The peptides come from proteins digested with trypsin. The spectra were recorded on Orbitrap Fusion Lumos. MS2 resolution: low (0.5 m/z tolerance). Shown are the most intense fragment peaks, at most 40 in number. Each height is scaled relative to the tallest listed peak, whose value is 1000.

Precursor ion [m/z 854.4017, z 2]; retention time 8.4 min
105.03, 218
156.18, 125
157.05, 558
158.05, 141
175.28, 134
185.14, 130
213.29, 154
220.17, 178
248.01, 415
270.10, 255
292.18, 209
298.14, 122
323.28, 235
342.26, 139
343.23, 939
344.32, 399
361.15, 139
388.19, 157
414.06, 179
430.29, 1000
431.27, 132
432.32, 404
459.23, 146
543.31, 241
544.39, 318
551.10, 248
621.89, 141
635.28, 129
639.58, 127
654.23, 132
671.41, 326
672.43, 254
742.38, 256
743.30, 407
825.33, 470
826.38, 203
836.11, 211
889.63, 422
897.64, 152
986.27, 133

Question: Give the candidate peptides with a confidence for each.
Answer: AISC[Carbamidomethyl]LNC[Carbamidomethyl]M[Oxidation]AQLSPAR [very strong, 99%]

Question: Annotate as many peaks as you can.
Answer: y4 at 430.29, y3 at 343.23, a2 or y1-H2O at 157.05, y8 at 889.63, b4 at 432.32, y6 at 671.41, y7 at 742.38, y5 at 543.31, y1 at 175.28, y4 iso1 at 431.27, b2 at 185.14

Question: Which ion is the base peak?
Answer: m/z 430.29 is due to y4, that is, the last 4 residues (SPAR), charge 1+.

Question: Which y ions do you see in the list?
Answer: y1, y3, y4, y5, y6, y7 and y8.

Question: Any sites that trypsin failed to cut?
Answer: None present.